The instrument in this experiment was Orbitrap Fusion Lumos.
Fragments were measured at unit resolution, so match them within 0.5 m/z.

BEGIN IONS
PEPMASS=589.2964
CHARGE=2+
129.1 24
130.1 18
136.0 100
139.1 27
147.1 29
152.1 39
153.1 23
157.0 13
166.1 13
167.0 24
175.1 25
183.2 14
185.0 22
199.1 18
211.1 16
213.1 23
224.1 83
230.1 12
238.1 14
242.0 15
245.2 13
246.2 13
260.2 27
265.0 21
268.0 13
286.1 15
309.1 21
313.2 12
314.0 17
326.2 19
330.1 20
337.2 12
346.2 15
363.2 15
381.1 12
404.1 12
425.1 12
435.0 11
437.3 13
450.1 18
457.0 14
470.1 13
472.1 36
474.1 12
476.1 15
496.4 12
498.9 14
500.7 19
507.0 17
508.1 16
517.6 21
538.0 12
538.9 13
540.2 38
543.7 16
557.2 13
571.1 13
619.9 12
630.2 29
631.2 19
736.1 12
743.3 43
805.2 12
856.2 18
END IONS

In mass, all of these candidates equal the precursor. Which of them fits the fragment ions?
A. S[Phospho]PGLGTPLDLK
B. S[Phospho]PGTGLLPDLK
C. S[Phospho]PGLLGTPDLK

Pick C, S[Phospho]PGLLGTPDLK. Matched b and y ions by option: 7 for A, 6 for B and 9 for C.

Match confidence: secure, 99%
Assignments:
129.1: y1-H2O
147.1: y1
167.0: b2-H3PO4
224.1: b3-H3PO4
242.0: y2-H2O
260.2: y2
265.0: b2
337.2: b4-H3PO4
435.0: b4
450.1: b5-H3PO4
472.1: y4
540.2: parent-H3PO4++
630.2: y6
743.3: y7
856.2: y8